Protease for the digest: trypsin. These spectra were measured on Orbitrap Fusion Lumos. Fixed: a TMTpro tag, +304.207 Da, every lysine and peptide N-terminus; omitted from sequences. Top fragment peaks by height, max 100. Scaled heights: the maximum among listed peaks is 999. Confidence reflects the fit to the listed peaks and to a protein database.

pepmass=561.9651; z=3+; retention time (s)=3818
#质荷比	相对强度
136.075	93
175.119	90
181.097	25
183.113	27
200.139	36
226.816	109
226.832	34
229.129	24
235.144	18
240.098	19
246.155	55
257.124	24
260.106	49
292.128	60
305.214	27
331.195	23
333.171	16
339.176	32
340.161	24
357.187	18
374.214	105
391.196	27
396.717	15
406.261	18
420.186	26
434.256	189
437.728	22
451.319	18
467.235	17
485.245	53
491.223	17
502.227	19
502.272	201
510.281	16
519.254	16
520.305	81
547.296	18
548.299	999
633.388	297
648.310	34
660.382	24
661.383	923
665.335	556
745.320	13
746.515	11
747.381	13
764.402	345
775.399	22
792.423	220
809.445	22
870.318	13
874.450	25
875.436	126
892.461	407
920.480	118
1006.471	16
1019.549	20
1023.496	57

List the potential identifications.
ENLMQVYQQAR, probability 0.99

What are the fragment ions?
175.119: y1
246.155: y2
374.214: y3
502.272: y4
665.335: y5
333.171: y5^2
764.402: y6
892.461: y7
1023.496: y8
434.256: b1
548.299: b2
661.383: b3
792.423: b4
920.480: b5
1019.549: b6
229.129: y2-NH3
357.187: y3-NH3
485.245: y4-NH3
648.310: y5-NH3
747.381: y6-NH3
875.436: y7-NH3
1006.471: y8-NH3
775.399: b4-NH3
406.261: a1
520.305: a2
633.388: a3
257.124: QQ internal
260.106: MQ internal
292.128: YQ internal
391.196: QVY internal
420.186: YQQ internal
491.223: YQQA internal
519.254: QVYQ internal
136.075: immonium Y
305.214: tag ion